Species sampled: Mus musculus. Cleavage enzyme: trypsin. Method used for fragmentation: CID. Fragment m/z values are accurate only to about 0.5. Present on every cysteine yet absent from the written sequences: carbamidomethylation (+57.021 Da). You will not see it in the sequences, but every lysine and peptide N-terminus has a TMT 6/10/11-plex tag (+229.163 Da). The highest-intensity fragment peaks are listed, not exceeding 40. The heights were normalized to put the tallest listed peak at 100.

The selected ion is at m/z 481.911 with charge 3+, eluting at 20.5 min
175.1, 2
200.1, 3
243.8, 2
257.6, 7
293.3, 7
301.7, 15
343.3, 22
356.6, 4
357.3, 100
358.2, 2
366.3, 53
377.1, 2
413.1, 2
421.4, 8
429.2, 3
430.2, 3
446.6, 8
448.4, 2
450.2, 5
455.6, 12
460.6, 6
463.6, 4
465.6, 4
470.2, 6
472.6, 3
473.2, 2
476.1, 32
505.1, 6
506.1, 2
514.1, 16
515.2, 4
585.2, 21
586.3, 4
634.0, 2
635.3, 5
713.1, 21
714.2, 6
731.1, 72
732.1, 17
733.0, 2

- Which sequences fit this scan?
  FHAQPENSER
P(correct): 0.99

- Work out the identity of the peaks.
  b4++ at 357.3, y6+ at 731.1, y6++ at 366.3, prec-H2O+++ at 476.1, b3+ at 585.2, y6-H2O+ or b4+ at 713.1, y6+ isotope at 732.1, b2+ at 514.1, y7-H2O++ or y7-NH3++ at 421.4, b2++ at 257.6, b6++ at 470.2, y4+ at 505.1, b9++ at 635.3, b2+ isotope at 515.2, b3+ isotope at 586.3, y8++ at 465.6, y5+ at 634.0, y1+ at 175.1, b1+ at 377.1, y4+ isotope at 506.1

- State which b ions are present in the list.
  b1, b2, b3, b4, b6 and b9.